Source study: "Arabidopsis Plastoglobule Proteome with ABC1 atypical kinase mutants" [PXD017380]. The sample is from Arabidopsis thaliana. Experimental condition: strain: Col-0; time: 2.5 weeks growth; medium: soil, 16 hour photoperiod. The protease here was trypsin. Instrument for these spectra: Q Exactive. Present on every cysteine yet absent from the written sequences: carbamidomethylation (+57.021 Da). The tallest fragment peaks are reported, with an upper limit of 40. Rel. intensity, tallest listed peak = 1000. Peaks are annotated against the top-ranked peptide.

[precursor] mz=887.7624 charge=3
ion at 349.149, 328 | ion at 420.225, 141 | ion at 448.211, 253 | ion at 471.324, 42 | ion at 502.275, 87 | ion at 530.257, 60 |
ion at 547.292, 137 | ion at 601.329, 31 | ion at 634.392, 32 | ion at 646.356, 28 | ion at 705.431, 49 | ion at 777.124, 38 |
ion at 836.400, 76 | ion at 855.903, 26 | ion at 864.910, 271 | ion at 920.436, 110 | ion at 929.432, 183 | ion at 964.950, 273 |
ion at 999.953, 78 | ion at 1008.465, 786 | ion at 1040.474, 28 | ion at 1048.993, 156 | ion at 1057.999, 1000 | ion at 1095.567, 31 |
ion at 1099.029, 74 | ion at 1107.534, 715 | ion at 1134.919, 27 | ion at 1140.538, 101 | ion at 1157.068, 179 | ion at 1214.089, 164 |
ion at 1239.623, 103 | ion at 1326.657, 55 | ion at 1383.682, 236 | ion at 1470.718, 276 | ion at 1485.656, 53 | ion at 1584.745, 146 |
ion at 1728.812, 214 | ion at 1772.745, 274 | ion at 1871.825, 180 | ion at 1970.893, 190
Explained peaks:
349.149 b(3)
471.324 y(4)
530.257 b(5)-NH3
547.292 b(5)
634.392 y(5)
646.356 b(6)
705.431 y(6)
836.400 y(17)++
855.903 y(18)-H2O++
864.910 y(18)++
920.436 y(19)-H2O++
929.432 y(19)++
964.950 y(20)++
999.953 y(21)-NH3++
1008.465 y(21)++
1048.993 y(22)-H2O++
1057.999 y(22)++
1095.567 y(10)
1099.029 y(23)-NH3++
1107.534 y(23)++
1157.068 y(24)++
1214.089 y(25)++
1239.623 y(12)
1326.657 y(13)
1383.682 y(14)
1470.718 y(15)
1584.745 y(16)
1728.812 y(18)
Peptide: AYNVVVSAEGSNSGSGSSSSEAYKVPK (0.99)
PTMs: none
Bonds covered: 18 of 26
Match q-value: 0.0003
Measured neutral mass: 2660.265 Da
Order taken from the database: A1-Y2, G16-S17, S18-E21, K24-K27